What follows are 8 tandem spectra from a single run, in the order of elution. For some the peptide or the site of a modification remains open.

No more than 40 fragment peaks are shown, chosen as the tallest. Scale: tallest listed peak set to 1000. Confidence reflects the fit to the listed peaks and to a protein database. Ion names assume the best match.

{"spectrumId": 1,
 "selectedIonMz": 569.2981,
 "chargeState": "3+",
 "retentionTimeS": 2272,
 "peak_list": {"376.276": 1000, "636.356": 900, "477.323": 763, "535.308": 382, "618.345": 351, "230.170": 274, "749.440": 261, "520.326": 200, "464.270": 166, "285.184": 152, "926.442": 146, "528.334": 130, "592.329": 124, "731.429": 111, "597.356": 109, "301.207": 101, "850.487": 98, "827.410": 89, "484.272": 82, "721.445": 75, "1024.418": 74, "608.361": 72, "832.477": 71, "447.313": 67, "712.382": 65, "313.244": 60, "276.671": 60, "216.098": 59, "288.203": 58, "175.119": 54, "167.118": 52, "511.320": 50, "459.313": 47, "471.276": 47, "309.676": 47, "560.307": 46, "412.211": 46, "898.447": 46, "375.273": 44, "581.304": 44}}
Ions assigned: 216.098 is TN internal, 230.170 is intact tag, 301.207 is b1+, 376.276 is y1+, 459.313 is y2-H2O+, 464.270 is b2+, 477.323 is y2+, 535.308 is b3+, 608.361 is a4+, 618.345 is b4-H2O+, 636.356 is b4+, 721.445 is a5+, 731.429 is b5-H2O+, 749.440 is b5+, 832.477 is b6-H2O+, 850.487 is b6+
Match: (tmt)-AYATITNNC(mmts)TK(tmt) isolated at M+2 60%; (tmt)-AYATITN(deam)NC(mmts)TK(tmt) isolated at M+1 25%; (tmt)-AYATITNN(deam)C(mmts)TK(tmt) isolated at M+1 10%
The 1 Da shift has two readings: isotope or deamidation.
Measured neutral mass: 1704.872 Da (M+2 peak)

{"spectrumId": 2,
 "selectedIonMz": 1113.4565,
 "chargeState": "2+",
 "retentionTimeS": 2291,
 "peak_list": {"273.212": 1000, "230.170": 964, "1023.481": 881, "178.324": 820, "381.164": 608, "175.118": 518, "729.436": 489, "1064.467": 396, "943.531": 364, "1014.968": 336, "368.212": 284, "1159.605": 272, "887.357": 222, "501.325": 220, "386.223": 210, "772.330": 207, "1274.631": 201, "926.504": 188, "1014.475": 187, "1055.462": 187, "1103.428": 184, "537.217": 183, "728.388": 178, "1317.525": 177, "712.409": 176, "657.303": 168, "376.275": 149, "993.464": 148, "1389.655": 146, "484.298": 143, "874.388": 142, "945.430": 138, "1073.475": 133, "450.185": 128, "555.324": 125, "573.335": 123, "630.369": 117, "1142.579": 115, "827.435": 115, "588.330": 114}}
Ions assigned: 175.118 is y1+, 230.170 is intact tag, 484.298 is y4-NH3+, 501.325 is y4+, 630.369 is y5+, 712.409 is y6-NH3+, 729.436 is y6+, 827.435 is y7-NH3+, 874.388 is y16-H3PO4++, 926.504 is y8-NH3+, 943.531 is y8+, 1142.579 is y10-NH3+, 1159.605 is y10+, 1274.631 is y11+, 1389.655 is y12+
Match: (tmt)-C(mmts)SSS(ph)DDDTDVDVEGLRR isolated at M+2 50%; (tmt)-C(mmts)SS(ph)SDDDTDVDVEGLRR isolated at M+2 25%; (tmt)-C(mmts)S(ph)SSDDDTDVDVEGLRR isolated at M+2 25%
The site of the modification is ambiguous.
Measured neutral mass: 2224.898 Da (M+2 peak)

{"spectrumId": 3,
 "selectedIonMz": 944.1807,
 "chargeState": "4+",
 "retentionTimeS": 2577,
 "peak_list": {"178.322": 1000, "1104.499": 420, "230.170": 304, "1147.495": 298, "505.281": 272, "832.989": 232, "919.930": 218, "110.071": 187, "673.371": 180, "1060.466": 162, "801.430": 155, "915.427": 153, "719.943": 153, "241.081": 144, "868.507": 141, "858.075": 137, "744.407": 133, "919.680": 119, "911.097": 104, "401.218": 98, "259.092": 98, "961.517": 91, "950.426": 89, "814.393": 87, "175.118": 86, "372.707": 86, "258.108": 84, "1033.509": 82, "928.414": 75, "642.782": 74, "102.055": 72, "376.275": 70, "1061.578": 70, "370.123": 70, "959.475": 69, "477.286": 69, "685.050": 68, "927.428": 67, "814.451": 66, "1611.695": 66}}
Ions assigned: 102.055 is imm(E), 110.071 is imm(H), 175.118 is y1+, 230.170 is intact tag, 477.286 is a3+, 505.281 is b3+, 642.782 is y11++, 673.371 is b5+, 744.407 is b6+, 801.430 is b7+, 814.451 is PTEK(tmt)E internal, 927.428 is y8-H2O+, 928.414 is y8-NH3+, 950.426 is b8+, 959.475 is b15-H3PO4++, 961.517 is PTEK(tmt)EF internal, 1060.466 is y9+, 1104.499 is b10-H3PO4+, 1147.495 is y10+
Match: (tmt)-SSTPAAGC(mmts)AT(ph)PTEK(tmt)EFPQTHSDPSSEQQNR isolated at M+1 65%; (tmt)-SSTPAAGC(mmts)AT(ph)PTEK(tmt)EFPQ(deam)THSDPSSEQQNR 20%
The 1 Da shift has two readings: isotope or deamidation.
Measured neutral mass: 3772.694 Da (M+1 peak)

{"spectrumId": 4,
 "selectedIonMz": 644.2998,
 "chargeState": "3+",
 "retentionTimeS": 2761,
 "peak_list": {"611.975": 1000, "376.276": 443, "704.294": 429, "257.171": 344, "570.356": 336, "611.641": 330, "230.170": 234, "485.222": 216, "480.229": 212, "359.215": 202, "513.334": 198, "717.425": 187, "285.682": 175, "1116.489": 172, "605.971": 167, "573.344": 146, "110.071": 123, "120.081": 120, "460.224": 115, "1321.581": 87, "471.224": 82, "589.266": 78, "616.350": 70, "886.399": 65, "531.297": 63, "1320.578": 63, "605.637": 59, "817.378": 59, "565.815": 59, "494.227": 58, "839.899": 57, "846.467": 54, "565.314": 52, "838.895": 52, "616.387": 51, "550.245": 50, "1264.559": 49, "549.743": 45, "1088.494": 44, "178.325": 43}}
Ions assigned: 110.071 is imm(H), 120.081 is imm(F), 230.170 is intact tag, 257.171 is y2++, 285.682 is y3++, 359.215 is y4++, 376.276 is y1+, 460.224 is b2+, 513.334 is y2+, 565.314 is y8-H3PO4++, 565.815 is y8-H3PO4++ iso1, 570.356 is y3+, 589.266 is b3+, 611.641 is precursor-H3PO4+++, 704.294 is b4+, 717.425 is y4+, 817.378 is b5+, 846.467 is y5+, 886.399 is b6-H3PO4+, 1116.489 is b8-H3PO4+, 1320.578 is b10-H3PO4+, 1321.581 is b10-H3PO4+ iso1
Match: (tmt)-DDEDIS(ph)TEFGHK(tmt) 80%; (tmt)-DDEDIST(ph)EFGHK(tmt) 20%
The site of the modification is ambiguous.
Measured neutral mass: 1929.878 Da

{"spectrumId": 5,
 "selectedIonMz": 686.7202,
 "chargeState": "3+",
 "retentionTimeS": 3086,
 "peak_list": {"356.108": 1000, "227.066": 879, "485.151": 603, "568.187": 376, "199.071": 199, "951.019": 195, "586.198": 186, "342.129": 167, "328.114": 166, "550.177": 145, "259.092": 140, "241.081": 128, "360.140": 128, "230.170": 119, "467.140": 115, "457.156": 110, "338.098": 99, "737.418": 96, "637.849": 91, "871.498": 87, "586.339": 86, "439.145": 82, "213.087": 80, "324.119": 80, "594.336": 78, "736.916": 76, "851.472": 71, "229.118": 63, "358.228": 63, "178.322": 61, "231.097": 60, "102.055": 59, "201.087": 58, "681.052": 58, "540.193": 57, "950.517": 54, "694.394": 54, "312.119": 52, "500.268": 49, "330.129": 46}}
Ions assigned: 102.055 is imm(E), 230.170 is intact tag, 358.228 is b1+, 586.339 is b3+, 594.336 is b6++, 637.849 is b7++, 681.052 is precursor-NH3+++, 694.394 is b8++, 736.916 is y11++, 737.418 is y11++ iso1, 851.472 is b11++, 871.498 is y8+
Match: (tmt)-QLDEK(tmt)DSLVSQLS(-h2o)R 30%; (tmt)-QLDEK(tmt)DSLVS(-h2o)QLSR 10%
The site of the modification is ambiguous.
Measured neutral mass: 2057.139 Da

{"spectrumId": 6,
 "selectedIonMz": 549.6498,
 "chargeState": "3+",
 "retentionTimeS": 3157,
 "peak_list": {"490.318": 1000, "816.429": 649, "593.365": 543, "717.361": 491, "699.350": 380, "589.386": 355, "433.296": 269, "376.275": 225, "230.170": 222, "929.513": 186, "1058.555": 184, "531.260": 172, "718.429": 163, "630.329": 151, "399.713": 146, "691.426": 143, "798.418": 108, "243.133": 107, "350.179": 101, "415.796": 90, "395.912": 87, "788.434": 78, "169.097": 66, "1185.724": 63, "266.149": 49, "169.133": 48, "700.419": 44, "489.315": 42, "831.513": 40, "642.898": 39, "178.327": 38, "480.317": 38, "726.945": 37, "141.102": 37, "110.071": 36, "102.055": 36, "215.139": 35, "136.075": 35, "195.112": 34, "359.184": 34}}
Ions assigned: 102.055 is imm(E), 215.139 is LE-CO internal, 230.170 is intact tag, 243.133 is LE internal, 376.275 is y1+, 433.296 is y2+, 490.318 is y3+, 531.260 is b3+, 589.386 is y4+, 630.329 is b4+, 699.350 is b5-H2O+, 700.419 is y5-H2O+, 717.361 is b5+, 718.429 is y5+, 788.434 is a6+, 798.418 is b6-H2O+, 816.429 is b6+, 831.513 is y6+, 929.513 is b7+, 1058.555 is b8+
Match: (tmt)-GQ(deam)DVSVLEVGGK(tmt) 95%
Modifications: a TMT 6/10/11-plex tag on the N-terminus, deamidation on Q2 and a TMT 6/10/11-plex tag on K12
Bonds covered: 9 of 11
Measured neutral mass: 1645.928 Da

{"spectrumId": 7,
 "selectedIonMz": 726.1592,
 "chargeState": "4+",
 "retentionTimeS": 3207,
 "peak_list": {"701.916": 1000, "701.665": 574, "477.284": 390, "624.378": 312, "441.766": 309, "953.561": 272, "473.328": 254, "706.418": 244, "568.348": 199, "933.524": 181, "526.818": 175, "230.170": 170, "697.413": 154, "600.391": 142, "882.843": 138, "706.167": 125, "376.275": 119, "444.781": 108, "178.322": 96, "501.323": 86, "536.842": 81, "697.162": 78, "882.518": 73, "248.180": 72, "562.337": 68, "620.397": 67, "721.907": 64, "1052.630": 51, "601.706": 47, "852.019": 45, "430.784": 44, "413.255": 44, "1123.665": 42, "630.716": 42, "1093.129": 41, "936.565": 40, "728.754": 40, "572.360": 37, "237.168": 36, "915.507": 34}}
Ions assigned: 230.170 is intact tag, 237.168 is y2++, 376.275 is y1+, 444.781 is b4++, 473.328 is y2+, 501.323 is b5++, 536.842 is b6++, 568.348 is b10+++, 572.360 is b7++, 620.397 is y3+, 701.665 is precursor-H3PO4++++, 701.916 is precursor-H3PO4++++ iso1, 721.907 is precursor-NH3++++, 852.019 is b10++, 915.507 is y6-H2O+, 933.524 is y6+
Match: (tmt)-K(tmt)ATEIAASK(tmt)DVS(ph)PSQ(deam)FPK(tmt) 85%
Modifications: a TMT 6/10/11-plex tag on the N-terminus, a TMT 6/10/11-plex tag on K1, a TMT 6/10/11-plex tag on K9, phosphorylation on S12, deamidation on Q15 and a TMT 6/10/11-plex tag on K18
Bonds covered: 9 of 17
Measured neutral mass: 2900.608 Da

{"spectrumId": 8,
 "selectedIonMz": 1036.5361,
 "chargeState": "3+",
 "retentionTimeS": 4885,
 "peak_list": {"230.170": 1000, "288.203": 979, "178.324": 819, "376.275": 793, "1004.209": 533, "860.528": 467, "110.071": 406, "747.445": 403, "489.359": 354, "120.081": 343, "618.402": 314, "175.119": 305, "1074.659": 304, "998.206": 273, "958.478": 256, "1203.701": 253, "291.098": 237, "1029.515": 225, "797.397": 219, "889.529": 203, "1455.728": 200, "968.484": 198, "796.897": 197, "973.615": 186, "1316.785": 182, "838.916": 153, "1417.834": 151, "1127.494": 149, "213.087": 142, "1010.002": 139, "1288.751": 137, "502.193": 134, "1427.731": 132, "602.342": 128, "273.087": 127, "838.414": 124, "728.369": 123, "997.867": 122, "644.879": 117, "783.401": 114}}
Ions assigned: 110.071 is imm(H), 230.170 is intact tag, 376.275 is y1+, 489.359 is y2+, 618.402 is y3+, 747.445 is y4+, 860.528 is y5+, 958.478 is b7-H3PO4+, 973.615 is y6+, 1029.515 is b8-H3PO4+, 1074.659 is y7+, 1127.494 is b8+, 1203.701 is y8+, 1316.785 is y9+, 1417.834 is y10+
Match: (tmt)-RS(ph)Q(deam)SASEAPLSQHTLETLLEEIK(tmt) isolated at M+1 90%
Modifications: a TMT 6/10/11-plex tag on the N-terminus, phosphorylation on S2, deamidation on Q3 and a TMT 6/10/11-plex tag on K23
Bonds covered: 11 of 22
Measured neutral mass: 3106.586 Da (M+1 peak)

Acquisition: The sample was prepared from Mus musculus. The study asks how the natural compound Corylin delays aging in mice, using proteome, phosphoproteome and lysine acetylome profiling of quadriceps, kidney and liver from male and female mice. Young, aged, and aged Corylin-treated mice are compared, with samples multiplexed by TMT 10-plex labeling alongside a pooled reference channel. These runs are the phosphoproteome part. Conditions of this sample: strain: C57BL/6J; material: quadriceps muscle; extract: TiO2 phosphopeptide enrichment (acetyl-lysine flow-through); sex: female; mixed groups: young, aged, aged + Corylin, pooled reference. Digestion: trypsin. Instrument: Orbitrap Fusion Lumos.